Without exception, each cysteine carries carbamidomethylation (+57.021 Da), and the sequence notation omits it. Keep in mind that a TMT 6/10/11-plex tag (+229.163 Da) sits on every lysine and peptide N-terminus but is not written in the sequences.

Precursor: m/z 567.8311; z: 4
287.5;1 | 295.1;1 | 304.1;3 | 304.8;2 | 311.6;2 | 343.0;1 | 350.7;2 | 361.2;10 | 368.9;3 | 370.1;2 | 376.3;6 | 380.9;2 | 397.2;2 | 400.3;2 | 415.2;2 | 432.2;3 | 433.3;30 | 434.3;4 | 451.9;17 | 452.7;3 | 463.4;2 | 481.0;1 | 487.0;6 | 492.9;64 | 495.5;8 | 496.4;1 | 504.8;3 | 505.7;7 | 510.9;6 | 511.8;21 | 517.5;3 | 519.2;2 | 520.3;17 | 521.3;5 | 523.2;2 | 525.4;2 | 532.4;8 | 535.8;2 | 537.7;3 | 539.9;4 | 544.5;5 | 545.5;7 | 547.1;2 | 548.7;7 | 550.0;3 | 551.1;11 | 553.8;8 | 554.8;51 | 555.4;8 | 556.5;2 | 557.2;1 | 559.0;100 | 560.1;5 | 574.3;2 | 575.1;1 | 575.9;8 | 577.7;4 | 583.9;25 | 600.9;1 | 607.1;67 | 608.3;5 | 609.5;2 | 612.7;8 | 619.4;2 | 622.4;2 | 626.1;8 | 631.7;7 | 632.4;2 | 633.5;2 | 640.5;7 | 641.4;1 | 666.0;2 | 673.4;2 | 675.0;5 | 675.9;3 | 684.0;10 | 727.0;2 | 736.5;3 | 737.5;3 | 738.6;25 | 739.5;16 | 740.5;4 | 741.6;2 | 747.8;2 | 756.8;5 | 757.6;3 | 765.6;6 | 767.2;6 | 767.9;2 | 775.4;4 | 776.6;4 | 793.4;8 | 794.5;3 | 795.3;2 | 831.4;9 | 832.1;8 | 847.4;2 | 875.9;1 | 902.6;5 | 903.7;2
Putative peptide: PLISVYSEKGESSGK
Estimated confidence: 0.99
Molecular formula: C93[13C]12H173N20[15N]3O31
Precursor mass error: -1.3 ppm
Explained intensity: 23%
Cleavages seen: 9 of 14
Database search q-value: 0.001
From protein: Large ribosomal subunit protein uL4 (RPL4, P36578)
Residues: 6-20
Taxon: Homo sapiens
Order taken from the database: P1-Y6
Identified fragments: 376.3 y1, 433.3 y2, 434.3 y2 M+1, 451.9 b6^2, 495.5 b7^2, 520.3 y3, 521.3 y3 M+1, 525.4 a3, 551.1 b8-18^2, 575.9 y7^2, 622.4 b4-18, 684.0 y9^2, 736.5 y5, 738.6 b9^2, 775.4 y6-18, 793.4 y6, 794.5 y6 M+1, 831.4 b11^2, 902.6 b6, 903.7 b6 M+1

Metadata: The sample under study is from Homo sapiens. Sample details: fraction: 5. The protein sample was treated with trypsin for digestion. Instrument = Orbitrap Fusion Lumos; fragmentation = CID. Expect fragment mass errors of up to 0.5 m/z.